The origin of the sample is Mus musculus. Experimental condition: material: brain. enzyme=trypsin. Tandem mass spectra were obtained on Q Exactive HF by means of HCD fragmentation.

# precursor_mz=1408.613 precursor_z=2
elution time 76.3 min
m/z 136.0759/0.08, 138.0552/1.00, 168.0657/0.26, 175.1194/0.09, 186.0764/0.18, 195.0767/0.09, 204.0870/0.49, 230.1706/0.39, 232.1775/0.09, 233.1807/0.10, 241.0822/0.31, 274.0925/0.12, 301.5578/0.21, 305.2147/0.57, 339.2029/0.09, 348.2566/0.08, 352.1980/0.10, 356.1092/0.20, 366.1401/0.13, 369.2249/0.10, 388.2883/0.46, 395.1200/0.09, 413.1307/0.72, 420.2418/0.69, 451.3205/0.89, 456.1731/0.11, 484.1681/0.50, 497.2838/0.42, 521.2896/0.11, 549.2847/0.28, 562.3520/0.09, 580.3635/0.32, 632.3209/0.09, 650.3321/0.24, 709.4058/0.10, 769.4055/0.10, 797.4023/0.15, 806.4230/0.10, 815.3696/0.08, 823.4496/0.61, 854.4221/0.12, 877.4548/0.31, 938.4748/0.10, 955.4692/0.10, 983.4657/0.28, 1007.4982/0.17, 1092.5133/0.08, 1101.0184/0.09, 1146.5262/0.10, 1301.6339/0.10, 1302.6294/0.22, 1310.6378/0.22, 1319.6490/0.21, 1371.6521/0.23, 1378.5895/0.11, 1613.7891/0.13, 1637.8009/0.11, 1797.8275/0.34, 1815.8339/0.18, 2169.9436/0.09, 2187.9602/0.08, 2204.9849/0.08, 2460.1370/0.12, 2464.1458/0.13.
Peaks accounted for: {"y1": 451.32, "y2": 580.36, "y3": 709.41, "y4": 823.45, "y5": 938.47, "b1": 420.24, "b2": 549.28, "b3": 650.33, "b4": 797.40, "b5": 854.42, "b6": 983.47, "b7": 1146.53, "b8": 1302.63, "y2-H2O": 562.35, "y4-NH3": 806.42, "y6-H3PO4": 1007.50, "b3-H2O": 632.32, "b9-H3PO4": 1371.65, "b11-H3PO4": 1613.79, "a2": 521.29, "a4": 769.41, "a6": 955.47, "imm(Y)": 136.08, "whole tag": 305.21}
Top hit: [+304.2071]-DETFGEYRS[+79.9663]LES[+79.9663]DNEEK[+304.2071]
Reliability: firm
Mods: a TMTpro tag on the N-terminus, phosphorylation on S9, phosphorylation on S12 and a TMTpro tag on K17 | Molecular formula: C101[13C]14H178N24[15N]4O49P2 | Monoisotopic mass: 2815.2124 Da | Matched intensity: 40% | Bonds covered: 13 of 16 | Source protein: Neural cell adhesion molecule L1 (L1cam, P11627) | Species: Mus musculus | Neutral mass: 2815.211 Da | Order taken from the database: S9-S12